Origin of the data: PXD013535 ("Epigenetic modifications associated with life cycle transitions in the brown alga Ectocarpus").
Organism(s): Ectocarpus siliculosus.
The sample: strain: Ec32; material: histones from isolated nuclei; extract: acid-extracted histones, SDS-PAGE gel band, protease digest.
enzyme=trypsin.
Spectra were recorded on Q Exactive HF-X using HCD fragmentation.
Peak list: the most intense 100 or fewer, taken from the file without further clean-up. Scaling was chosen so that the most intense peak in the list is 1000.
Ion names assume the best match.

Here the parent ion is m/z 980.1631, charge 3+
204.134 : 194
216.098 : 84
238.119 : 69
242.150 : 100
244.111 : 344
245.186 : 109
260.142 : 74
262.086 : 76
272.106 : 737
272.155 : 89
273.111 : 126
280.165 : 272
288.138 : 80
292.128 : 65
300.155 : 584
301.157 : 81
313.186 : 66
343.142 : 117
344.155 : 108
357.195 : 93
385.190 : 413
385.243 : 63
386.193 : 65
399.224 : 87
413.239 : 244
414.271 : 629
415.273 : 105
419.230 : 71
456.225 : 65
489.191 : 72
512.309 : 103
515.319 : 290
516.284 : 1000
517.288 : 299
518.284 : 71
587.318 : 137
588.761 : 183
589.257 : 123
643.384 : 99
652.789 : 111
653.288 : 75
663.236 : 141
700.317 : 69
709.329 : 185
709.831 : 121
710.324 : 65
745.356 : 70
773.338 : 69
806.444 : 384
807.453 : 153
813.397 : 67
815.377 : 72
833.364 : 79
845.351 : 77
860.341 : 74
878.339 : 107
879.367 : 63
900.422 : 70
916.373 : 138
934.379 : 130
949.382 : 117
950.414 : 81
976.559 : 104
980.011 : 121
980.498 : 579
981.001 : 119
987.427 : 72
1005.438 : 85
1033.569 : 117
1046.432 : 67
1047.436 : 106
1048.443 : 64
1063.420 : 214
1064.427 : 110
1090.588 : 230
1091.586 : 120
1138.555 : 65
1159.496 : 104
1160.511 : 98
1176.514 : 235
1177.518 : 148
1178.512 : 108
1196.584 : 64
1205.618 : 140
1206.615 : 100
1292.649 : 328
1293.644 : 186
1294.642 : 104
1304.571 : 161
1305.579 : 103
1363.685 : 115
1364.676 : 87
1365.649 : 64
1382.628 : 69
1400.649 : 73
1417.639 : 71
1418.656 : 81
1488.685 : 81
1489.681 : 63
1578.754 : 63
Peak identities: y2 at 204.13, y4 at 414.27, y5 at 515.32, y6 at 643.38, y7 at 806.44, y9 at 976.56, y10 at 1033.57, y11 at 1090.59, y12 at 1205.62, y13 at 1292.65, y14 at 1363.69, b3 at 300.16, b4 at 413.24, b5 at 512.31, b8 at 813.40, b9 at 900.42, y6-H2O 2+ at 313.19, a4 at 385.24, b3 isotope at 301.16, y4 isotope at 415.27, y7 isotope at 807.45, y11 isotope at 1091.59, y12 isotope at 1206.62, y13 isotope at 1293.64, y13 2nd isotope at 1294.64
ID: GEIIVDGESLFSLNTASDGGGIYQTPIGK (0.99)
Elemental formula: C129H204N32O46 | Calculated monoisotopic mass: 2937.4607 Da | Error: +2.3 ppm | Taxon: Ectocarpus siliculosus | Residues whose order the peaks leave open: G1-I3, D6-E8, L10-T15, G21-I22, P26-I27, G28-K29